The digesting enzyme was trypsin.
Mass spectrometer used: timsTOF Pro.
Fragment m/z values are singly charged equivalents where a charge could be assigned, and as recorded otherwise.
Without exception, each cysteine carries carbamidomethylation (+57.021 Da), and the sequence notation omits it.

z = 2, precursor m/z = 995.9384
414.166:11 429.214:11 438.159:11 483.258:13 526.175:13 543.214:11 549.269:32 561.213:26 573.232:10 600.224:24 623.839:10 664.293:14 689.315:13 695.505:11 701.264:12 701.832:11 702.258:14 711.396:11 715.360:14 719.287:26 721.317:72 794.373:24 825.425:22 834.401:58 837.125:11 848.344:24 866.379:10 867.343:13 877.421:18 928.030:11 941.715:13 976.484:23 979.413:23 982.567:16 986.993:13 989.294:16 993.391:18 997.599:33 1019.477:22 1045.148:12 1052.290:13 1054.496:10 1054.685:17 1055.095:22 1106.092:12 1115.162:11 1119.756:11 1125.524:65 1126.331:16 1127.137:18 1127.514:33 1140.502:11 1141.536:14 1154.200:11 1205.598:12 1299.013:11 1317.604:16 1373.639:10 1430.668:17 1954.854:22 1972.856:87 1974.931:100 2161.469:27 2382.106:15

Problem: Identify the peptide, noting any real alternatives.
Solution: QDSETGTFYQIGDSWEK
Confidence in the match: 99%
Next best: none close

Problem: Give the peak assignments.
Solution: 549.269 (y4); 561.213 (b5); 600.224 (b6-H2O); 664.293 (y5); 702.258 (b7-NH3); 719.287 (b7); 721.317 (y6); 834.401 (y7); 848.344 (b8-H2O); 1125.524 (y9); 1373.639 (y11); 1430.668 (y12)

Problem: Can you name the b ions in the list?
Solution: b5 and b7.

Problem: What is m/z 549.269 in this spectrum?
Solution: That's y4 at m/z 549.269, in other words the last 4 residues (SWEK), charge 1+.

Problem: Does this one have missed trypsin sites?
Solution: No site was missed.

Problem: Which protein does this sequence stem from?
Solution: Fibronectin (FN1, P02751), residues 562 to 578.